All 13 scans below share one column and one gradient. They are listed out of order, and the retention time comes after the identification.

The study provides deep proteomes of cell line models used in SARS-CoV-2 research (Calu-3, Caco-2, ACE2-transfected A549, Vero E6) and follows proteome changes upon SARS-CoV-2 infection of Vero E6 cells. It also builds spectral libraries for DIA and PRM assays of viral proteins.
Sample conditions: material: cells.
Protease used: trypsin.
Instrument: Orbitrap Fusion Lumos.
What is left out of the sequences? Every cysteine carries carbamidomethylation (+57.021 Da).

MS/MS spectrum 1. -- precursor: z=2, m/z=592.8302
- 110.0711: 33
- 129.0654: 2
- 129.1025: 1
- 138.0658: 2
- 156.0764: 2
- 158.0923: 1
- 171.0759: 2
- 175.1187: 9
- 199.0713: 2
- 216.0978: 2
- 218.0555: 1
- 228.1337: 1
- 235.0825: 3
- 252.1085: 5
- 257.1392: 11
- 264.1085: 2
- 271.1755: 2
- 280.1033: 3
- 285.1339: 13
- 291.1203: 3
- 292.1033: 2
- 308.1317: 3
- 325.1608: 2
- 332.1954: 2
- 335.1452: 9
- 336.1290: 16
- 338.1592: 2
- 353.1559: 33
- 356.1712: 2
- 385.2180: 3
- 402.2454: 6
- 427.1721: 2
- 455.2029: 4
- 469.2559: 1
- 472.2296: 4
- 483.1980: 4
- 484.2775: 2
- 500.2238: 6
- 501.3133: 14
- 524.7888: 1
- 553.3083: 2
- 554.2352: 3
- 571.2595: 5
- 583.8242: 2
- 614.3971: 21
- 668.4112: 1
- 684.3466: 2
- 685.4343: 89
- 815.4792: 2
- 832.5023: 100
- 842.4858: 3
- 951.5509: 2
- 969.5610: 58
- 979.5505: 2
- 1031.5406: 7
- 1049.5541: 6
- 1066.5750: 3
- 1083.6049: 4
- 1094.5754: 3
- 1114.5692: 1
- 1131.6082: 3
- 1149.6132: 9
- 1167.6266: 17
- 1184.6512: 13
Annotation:
y1	175.1187
y3	402.2454
y4	501.3133
y5	614.3971
y6	685.4343
y7	832.5023
y8	969.5610
y9	1083.6049
b2	216.0978
b3	353.1559
b4	500.2238
b5	571.2595
b6	684.3466
y1-NH3	158.0923
y2-NH3	271.1755
y3-NH3	385.2180
y6-NH3	668.4112
y7-NH3	815.4792
y9-NH3	1066.5750
b2-NH3	199.0713
b3-H2O	335.1452
b3-NH3	336.1290
b4-NH3	483.1980
b5-NH3	554.2352
a3	325.1608
a4	472.2296
precursor-H2O²⁺	583.8242
precursor	1184.6512
NL internal	228.1337
NH internal	252.1085
HF-CO internal	257.1392
HF internal	285.1339
FAI internal	332.1954
HFA internal	356.1712
HFAI internal	469.2559
H immonium	110.0711
Hits:
- TNHFAIVNLR [99%]
Eluted at 8.0 min

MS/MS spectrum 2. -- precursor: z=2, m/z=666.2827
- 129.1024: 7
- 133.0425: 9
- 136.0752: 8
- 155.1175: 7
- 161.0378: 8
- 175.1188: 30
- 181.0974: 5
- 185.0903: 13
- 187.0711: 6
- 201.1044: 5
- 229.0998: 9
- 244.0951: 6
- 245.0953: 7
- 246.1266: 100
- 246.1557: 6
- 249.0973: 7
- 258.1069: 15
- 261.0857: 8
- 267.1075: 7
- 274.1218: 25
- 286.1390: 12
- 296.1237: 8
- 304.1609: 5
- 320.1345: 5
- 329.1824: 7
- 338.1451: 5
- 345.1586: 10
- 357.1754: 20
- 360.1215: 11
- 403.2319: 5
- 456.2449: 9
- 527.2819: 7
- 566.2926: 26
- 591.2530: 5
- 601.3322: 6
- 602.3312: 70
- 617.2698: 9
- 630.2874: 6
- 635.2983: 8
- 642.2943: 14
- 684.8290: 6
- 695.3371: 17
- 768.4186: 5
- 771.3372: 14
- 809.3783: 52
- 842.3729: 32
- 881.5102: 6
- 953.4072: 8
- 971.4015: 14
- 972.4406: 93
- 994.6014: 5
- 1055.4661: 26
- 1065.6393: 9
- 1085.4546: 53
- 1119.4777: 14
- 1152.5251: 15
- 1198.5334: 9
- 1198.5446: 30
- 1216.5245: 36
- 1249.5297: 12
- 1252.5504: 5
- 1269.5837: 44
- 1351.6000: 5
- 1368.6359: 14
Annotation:
y1	175.1188
y3	403.2319
y4	566.2926
y5	695.3371
y6	809.3783
y7	972.4406
y8	1119.4777
y9	1216.5245
b3	360.1215
y9-CH4SO	1152.5251
b3-CH4SO	296.1237
a2	185.0903
Y immonium	136.0752
Hits:
- DPM(ox)YNEYLDR [99%]
Likely interfering peptide: CIAGEVVALNEAESNHER (3+), giving b2 274.1218, y2 304.1609, b3 345.1586, b6 630.2874, y5 642.2943, y6 771.3372, y7 842.3729, y9 1085.4546, y10 1198.5446, y11 1269.5837
Eluted at 8.7 min

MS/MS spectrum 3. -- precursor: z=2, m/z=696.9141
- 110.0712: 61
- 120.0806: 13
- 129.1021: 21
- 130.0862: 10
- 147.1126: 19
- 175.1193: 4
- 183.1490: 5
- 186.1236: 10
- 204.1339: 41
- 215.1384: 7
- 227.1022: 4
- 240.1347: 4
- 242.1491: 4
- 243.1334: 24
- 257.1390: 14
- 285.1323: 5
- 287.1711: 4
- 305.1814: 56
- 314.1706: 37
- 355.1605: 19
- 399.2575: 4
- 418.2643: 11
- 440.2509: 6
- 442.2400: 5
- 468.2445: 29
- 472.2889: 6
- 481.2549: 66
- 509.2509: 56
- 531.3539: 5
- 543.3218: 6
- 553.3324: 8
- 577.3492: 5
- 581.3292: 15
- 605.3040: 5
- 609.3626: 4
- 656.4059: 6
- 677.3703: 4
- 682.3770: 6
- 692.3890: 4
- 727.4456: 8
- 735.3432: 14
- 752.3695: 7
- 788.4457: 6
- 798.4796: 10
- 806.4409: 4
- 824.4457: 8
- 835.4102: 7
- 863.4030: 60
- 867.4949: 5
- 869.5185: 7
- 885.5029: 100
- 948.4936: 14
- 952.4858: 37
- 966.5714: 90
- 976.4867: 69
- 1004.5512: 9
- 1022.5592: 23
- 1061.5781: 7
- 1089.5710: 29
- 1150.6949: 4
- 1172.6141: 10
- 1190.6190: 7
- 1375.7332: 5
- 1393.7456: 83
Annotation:
y1	175.1193
y4	472.2889
y5	543.3218
y6	656.4059
y7	727.4456
y8	798.4796
y9	869.5185
y10	966.5714
y12	1150.6949
b2	243.1334
b3	314.1706
a2	215.1384
Hits:
- LEALPAAALAPLSR [99%]
Eluted at 13.6 min

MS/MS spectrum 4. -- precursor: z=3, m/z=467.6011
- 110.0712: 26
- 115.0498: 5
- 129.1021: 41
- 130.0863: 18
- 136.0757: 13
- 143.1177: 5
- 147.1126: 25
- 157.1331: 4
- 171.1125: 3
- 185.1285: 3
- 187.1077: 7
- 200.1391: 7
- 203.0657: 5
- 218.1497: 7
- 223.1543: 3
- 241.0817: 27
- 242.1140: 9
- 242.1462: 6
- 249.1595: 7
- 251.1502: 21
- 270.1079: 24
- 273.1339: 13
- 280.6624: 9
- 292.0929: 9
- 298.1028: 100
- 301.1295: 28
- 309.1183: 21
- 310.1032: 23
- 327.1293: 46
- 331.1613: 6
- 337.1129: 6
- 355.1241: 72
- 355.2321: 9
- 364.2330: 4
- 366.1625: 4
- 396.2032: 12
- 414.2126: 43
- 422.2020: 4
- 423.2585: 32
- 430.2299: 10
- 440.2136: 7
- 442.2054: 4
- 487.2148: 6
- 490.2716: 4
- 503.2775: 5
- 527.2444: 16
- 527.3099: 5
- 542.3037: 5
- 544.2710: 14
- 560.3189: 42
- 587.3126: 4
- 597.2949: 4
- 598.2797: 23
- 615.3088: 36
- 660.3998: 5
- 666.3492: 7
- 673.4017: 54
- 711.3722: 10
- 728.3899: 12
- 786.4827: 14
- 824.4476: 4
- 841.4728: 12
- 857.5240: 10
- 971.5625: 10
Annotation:
y1	147.1126
y3	423.2585
y4	560.3189
y4²⁺	280.6624
y5	673.4017
y6	786.4827
y7	857.5240
y8	971.5625
b3	331.1613
b4	430.2299
b5	544.2710
b6	615.3088
b7	728.3899
b8	841.4728
y1-H2O	129.1021
y1-NH3	130.0863
y4-H2O	542.3037
y9-NH3²⁺	527.3099
b5-NH3	527.2444
b6-H2O	597.2949
b6-NH3	598.2797
b7-NH3	711.3722
b8-NH3	824.4476
a6	587.3126
IIH internal	364.2330
IHY internal	414.2126
H immonium	110.0712
Y immonium	136.0757
Hits:
- KSDVNAIIHYLK [99%]
Eluted at 8.6 min

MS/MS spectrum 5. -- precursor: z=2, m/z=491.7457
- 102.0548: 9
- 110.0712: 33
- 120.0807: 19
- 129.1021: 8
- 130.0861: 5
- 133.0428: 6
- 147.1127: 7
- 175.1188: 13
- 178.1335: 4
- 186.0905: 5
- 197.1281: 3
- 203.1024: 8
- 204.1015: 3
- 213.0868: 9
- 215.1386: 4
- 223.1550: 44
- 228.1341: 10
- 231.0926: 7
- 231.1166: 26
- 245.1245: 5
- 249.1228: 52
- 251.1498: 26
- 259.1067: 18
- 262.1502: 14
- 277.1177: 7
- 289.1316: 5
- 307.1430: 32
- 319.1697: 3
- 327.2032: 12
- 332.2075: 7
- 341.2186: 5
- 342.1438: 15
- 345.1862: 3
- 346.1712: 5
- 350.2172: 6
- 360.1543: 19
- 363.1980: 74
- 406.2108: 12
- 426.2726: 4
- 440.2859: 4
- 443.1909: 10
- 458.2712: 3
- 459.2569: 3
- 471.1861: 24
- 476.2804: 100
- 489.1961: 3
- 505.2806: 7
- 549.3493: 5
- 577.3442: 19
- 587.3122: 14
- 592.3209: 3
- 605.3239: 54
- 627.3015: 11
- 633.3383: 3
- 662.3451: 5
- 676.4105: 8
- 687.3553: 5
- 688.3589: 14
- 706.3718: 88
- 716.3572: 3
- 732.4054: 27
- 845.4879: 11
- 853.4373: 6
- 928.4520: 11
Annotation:
y1	175.1188
y2	262.1502
y3	363.1980
y4	476.2804
y5	605.3239
y6	706.3718
y7	853.4373
b2	277.1177
y2-NH3	245.1245
y3-H2O	345.1862
y3-NH3	346.1712
y4-H2O	458.2712
y4-NH3	459.2569
y5-H2O	587.3122
y6-H2O	688.3589
b2-H2O	259.1067
b3-H2O	360.1543
b4-H2O	489.1961
a1	102.0548
a2	249.1228
IT-H2O internal	197.1281
IT internal	215.1386
F immonium	120.0807
Hits:
- EFTEITSR [99%]
Eluted at 6.7 min

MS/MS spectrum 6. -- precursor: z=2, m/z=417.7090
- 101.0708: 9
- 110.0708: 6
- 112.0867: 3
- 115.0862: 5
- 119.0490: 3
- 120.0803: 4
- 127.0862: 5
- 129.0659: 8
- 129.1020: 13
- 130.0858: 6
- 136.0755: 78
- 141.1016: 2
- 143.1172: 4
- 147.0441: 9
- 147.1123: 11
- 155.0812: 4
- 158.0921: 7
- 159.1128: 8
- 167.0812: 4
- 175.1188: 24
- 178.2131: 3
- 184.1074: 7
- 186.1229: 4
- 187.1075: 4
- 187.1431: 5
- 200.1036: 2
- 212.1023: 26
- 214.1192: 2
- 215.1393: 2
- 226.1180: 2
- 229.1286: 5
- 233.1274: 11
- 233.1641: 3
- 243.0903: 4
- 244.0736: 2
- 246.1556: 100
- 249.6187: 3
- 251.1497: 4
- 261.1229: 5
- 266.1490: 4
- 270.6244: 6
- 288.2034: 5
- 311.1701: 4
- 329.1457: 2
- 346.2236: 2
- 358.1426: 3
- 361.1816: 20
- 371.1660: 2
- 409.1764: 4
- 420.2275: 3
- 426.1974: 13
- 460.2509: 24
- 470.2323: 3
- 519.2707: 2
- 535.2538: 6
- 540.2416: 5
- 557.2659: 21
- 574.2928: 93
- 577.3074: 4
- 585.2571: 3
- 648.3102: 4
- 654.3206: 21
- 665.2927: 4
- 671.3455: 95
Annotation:
y1	175.1188
y2	246.1556
y3	361.1816
y4	460.2509
y5	574.2928
y6	671.3455
b2	261.1229
y1-NH3	158.0921
y2-NH3	229.1286
y5-NH3	557.2659
y6-NH3	654.3206
b3-NH3	358.1426
a2	233.1274
PN-CO internal	184.1074
NV-CO internal	186.1229
PN internal	212.1023
NV internal	214.1192
PNV internal	311.1701
NVD internal	329.1457
PNVD internal	426.1974
R-NH3 immonium	112.0867
Y immonium	136.0755
Hits:
- YPNVDAR [99%]
Eluted at 4.6 min

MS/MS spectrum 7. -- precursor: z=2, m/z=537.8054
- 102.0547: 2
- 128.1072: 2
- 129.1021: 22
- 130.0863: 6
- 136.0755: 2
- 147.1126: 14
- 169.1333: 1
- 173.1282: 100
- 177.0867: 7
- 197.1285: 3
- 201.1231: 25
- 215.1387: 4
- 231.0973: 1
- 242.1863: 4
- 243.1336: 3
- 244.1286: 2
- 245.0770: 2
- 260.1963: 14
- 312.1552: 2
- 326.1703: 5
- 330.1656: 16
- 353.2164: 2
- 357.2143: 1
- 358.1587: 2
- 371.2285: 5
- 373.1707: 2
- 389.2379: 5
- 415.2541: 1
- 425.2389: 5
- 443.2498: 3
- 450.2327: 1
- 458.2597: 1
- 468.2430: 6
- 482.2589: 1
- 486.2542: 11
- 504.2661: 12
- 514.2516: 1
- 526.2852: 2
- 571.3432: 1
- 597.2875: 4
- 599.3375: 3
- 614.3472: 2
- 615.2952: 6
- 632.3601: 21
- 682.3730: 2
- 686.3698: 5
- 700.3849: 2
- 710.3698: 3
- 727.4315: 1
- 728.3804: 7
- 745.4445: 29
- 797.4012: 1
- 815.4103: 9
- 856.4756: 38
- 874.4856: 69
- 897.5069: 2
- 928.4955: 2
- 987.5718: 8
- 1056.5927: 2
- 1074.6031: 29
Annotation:
y1	147.1126
y2	260.1963
y3	389.2379
y4	504.2661
y5	632.3601
y6	745.4445
y7	874.4856
y8	987.5718
b2	201.1231
b3	330.1656
b4	443.2498
b5	571.3432
b6	686.3698
b7	815.4103
b8	928.4955
y1-H2O	129.1021
y1-NH3	130.0863
y2-H2O	242.1863
y3-H2O	371.2285
y4-H2O	486.2542
y5-H2O	614.3472
y6-H2O	727.4315
y7-H2O	856.4756
b3-H2O	312.1552
b4-H2O	425.2389
b7-H2O	797.4012
a2	173.1282
a4	415.2541
precursor	1074.6031
IE-CO internal	215.1387
IE internal	243.1336
KD internal	244.1286
DE internal	245.0770
IKD internal	357.2143
DEL internal	358.1587
KDE internal	373.1707
E immonium	102.0547
Hits:
- SIEIKDELK [99%]
Eluted at 6.6 min

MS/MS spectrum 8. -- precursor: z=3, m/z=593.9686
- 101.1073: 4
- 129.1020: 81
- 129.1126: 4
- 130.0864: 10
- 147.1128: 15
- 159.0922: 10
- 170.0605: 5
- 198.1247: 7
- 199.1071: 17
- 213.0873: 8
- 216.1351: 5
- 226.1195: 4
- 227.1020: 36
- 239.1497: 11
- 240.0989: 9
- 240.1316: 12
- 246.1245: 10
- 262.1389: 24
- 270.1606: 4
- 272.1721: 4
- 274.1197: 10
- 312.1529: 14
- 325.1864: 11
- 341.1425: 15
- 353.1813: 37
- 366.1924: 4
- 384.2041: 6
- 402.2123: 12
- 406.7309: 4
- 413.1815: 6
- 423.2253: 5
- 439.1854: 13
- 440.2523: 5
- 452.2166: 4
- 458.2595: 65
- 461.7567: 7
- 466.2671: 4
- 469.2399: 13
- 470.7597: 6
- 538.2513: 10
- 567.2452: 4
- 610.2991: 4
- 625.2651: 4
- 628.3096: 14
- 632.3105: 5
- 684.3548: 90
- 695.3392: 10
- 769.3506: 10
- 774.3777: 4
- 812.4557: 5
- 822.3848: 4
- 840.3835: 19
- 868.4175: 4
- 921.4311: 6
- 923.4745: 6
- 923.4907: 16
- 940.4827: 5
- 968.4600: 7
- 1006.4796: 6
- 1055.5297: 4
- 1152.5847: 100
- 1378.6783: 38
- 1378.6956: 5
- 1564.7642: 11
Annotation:
y1	147.1128
y2	262.1389
y4	458.2595
y6	684.3548
y7	812.4557
y7²⁺	406.7309
y8²⁺	470.7597
y9	1055.5297
y10	1152.5847
y12	1378.6783
y13	1564.7642
b2	216.1351
b3	402.2123
b5	628.3096
b7	840.3835
b8	968.4600
y1-H2O	129.1020
y1-NH3	130.0864
y4-H2O	440.2523
y8-NH3	923.4907
y8-H2O²⁺	461.7567
y11-H2O²⁺	632.3105
y13-NH3²⁺	774.3777
b2-H2O	198.1247
b2-NH3	199.1071
b3-H2O	384.2041
b5-H2O	610.2991
b7-H2O	822.3848
a1	101.1073
PD internal	213.0873
PE internal	227.1020
SW-CO internal	246.1245
SW internal	274.1197
PVD internal	312.1529
PDQ internal	341.1425
WPE internal	413.1815
PEPV internal	423.2253
PEPD internal	439.1854
PDQK internal	469.2399
PEPVD internal	538.2513
PEPDQK internal	695.3392
W immonium	159.0922
Hits:
- KSWPEPDQKPEPVDK [99%]
Eluted at 4.8 min

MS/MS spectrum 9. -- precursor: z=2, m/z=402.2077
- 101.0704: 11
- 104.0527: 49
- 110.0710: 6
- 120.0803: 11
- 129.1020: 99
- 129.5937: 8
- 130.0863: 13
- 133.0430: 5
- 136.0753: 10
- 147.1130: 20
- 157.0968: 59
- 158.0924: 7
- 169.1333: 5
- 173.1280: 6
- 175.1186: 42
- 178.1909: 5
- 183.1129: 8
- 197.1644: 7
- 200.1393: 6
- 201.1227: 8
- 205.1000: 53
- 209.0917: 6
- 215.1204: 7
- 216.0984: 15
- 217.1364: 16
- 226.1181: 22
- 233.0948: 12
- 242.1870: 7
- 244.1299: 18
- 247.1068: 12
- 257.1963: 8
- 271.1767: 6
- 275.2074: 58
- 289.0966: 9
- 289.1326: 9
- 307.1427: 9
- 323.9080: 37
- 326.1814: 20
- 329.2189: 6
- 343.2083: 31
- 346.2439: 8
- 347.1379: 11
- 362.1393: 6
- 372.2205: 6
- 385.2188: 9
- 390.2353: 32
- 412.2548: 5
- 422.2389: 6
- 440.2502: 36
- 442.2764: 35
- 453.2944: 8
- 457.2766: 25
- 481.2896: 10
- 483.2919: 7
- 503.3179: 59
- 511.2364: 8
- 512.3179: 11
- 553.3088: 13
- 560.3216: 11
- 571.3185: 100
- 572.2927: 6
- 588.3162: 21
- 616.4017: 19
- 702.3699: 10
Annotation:
y1	175.1186
y3	343.2083
y4	442.2764
y5	571.3185
b2	233.0948
b3	362.1393
y1-NH3	158.0924
y3-NH3	326.1814
y5-H2O	553.3088
a2	205.1000
M immonium	104.0527
Hits:
- TMEVPAR [99%]
Eluted at 4.8 min

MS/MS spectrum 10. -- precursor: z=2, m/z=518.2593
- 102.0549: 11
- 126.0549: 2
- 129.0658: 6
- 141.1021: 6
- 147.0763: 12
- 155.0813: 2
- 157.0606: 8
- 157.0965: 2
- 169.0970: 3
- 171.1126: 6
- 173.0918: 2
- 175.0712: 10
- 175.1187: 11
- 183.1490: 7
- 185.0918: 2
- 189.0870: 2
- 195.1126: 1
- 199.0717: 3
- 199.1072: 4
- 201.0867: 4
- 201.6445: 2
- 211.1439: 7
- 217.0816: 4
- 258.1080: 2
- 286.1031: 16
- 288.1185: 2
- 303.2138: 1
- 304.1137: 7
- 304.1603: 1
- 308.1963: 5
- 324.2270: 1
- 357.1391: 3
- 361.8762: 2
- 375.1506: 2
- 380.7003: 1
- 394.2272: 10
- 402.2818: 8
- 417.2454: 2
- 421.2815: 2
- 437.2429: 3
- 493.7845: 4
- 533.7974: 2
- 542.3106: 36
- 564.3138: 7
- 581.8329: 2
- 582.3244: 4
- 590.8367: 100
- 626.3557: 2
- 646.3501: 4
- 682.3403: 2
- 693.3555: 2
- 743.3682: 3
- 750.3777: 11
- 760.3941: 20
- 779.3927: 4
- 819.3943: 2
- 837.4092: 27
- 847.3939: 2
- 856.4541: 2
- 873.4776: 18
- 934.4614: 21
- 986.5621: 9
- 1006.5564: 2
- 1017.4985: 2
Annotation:
y1	175.1187
y2	304.1603
y3	417.2454
y4	564.3138
y5	693.3555
y6	750.3777
y7	837.4092
y8	934.4614
b2	199.1072
y7-H2O	819.3943
a2	171.1126
E immonium	102.0549
Hits:
- TPSGEFLER [99%]
Eluted at 6.9 min

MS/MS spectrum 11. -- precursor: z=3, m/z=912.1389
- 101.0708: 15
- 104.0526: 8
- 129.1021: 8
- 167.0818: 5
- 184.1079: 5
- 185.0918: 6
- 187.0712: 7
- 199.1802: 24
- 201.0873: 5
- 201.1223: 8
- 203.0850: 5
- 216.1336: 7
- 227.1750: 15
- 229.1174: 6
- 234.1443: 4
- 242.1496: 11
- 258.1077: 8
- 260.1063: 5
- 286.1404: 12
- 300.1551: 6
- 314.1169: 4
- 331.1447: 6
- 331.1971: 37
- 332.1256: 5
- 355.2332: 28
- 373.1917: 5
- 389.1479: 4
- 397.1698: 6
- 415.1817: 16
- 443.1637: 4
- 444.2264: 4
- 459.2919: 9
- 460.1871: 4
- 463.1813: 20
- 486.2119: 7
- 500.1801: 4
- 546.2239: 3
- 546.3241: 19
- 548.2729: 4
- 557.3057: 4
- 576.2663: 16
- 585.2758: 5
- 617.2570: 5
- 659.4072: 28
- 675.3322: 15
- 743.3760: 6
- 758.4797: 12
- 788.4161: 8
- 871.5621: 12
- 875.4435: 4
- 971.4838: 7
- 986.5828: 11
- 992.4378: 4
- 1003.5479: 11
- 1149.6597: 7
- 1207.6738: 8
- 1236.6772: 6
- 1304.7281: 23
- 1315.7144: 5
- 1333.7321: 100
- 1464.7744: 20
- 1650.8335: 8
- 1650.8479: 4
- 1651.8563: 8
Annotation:
y2	234.1443
y3	331.1971
y4	459.2919
y5	546.3241
y6	659.4072
y7	758.4797
y8	871.5621
y9	986.5828
y10	1149.6597
y11	1236.6772
y12	1333.7321
y13	1464.7744
y15	1650.8479
b2	227.1750
b3	355.2332
b5	557.3057
b7	743.3760
b9	971.4838
y1-H2O	129.1021
y2-H2O	216.1336
y12-H2O	1315.7144
a2	199.1802
PS-H2O internal	167.0818
PS internal	185.0918
EG internal	187.0712
AE internal	201.0873
LS internal	201.1223
MA internal	203.0850
ID internal	229.1174
LQ internal	242.1496
AEG internal	258.1077
QM internal	260.1063
GID internal	286.1404
EGI internal	300.1551
MAE-H2O internal	314.1169
QMA internal	331.1447
MAE internal	332.1256
LQM internal	373.1917
MAEG internal	389.1479
EGID internal	415.1817
LQMA internal	444.2264
QMAE internal	460.1871
PSYD internal	463.1813
PSYDL internal	576.2663
PSYDLV internal	675.3322
Q immonium	101.0708
M immonium	104.0526
y15 isotope	1651.8563
Hits:
- ILQMAEGIDIGEMPSYDLVLSKPSK [99%]
Eluted at 14.9 min

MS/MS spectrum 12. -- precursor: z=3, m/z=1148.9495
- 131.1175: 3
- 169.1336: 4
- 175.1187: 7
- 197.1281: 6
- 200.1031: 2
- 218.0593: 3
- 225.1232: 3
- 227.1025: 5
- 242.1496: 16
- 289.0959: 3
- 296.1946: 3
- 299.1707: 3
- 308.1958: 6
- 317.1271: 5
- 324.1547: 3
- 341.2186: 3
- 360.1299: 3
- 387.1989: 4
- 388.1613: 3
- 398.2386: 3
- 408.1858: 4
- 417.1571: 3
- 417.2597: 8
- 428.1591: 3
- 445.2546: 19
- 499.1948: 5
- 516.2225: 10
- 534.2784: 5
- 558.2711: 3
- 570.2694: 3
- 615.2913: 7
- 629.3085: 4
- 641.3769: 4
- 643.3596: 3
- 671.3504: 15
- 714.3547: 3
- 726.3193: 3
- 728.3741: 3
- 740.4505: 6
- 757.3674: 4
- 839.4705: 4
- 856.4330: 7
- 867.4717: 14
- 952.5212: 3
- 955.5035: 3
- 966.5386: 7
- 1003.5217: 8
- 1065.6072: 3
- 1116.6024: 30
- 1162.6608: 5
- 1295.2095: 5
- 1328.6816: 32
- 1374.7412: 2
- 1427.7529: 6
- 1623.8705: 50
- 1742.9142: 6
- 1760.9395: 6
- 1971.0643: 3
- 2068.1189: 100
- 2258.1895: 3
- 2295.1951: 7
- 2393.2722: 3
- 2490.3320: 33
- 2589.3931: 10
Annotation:
y1	175.1187
y3	387.1989
y9	1003.5217
y10	1116.6024
y12	1328.6816
y13	1427.7529
y15	1623.8705
y16	1760.9395
y18	1971.0643
y19	2068.1189
y22	2393.2722
y23	2490.3320
y24	2589.3931
y24²⁺	1295.2095
b2	242.1496
b3	341.2186
b4	398.2386
b5	558.2711
b6	629.3085
b7	757.3674
b8	856.4330
b9	955.5035
y16-H2O	1742.9142
b2-NH3	225.1232
VP-CO internal	169.1336
VP internal	197.1281
AQ internal	200.1031
GC internal	218.0593
PE internal	227.1025
GCA internal	289.0959
VVP internal	296.1946
AQV internal	299.1707
PPL internal	308.1958
VGC internal	317.1271
PEP internal	324.1547
VGCA internal	388.1613
GCAQ internal	417.1571
PPLH internal	445.2546
PPLHPV internal	641.3769
PEPPLH internal	671.3504
Hits:
- LQVGCAQVVPVPEPPLHPVVPDLPSSVVFPDR [99%]
Eluted at 16.1 min

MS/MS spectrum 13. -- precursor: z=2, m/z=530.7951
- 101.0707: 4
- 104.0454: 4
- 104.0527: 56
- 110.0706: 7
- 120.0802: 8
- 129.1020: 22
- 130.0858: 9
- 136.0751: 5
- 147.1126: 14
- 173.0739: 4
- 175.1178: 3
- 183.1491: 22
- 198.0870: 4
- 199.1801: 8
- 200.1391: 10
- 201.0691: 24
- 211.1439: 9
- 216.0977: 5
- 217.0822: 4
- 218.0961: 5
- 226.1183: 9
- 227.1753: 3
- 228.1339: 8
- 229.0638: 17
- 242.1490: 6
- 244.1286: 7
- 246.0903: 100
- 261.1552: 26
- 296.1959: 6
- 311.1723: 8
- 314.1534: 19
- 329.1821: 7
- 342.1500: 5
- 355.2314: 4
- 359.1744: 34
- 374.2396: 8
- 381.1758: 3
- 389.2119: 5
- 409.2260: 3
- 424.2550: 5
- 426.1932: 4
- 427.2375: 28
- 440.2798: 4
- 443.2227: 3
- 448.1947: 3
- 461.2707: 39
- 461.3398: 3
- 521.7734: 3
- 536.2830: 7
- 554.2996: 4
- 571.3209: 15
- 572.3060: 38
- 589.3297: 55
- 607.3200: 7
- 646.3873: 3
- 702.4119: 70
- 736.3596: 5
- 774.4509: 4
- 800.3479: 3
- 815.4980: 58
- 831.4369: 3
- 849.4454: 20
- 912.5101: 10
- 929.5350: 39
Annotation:
y1	147.1126
y2	261.1552
y3	374.2396
y4	461.2707
y5	589.3297
y6	702.4119
y7	815.4980
y8	929.5350
b2	246.0903
b3	359.1744
y1-H2O	129.1020
y1-NH3	130.0858
y2-NH3	244.1286
y5-H2O	571.3209
y5-NH3	572.3060
y8-NH3	912.5101
b2-NH3	229.0638
b3-NH3	342.1500
a2	218.0961
QS-H2O internal	198.0870
LI-CO internal	199.1801
NL-CO internal	200.1391
QS internal	216.0977
LI internal	227.1753
NL internal	228.1339
IQ internal	242.1490
IQS-H2O internal	311.1723
IQS internal	329.1821
LIQ internal	355.2314
QSLN internal	443.2227
Q immonium	101.0707
M immonium	104.0527
Hits:
- MNLIQSLNK [99%]
Eluted at 9.7 min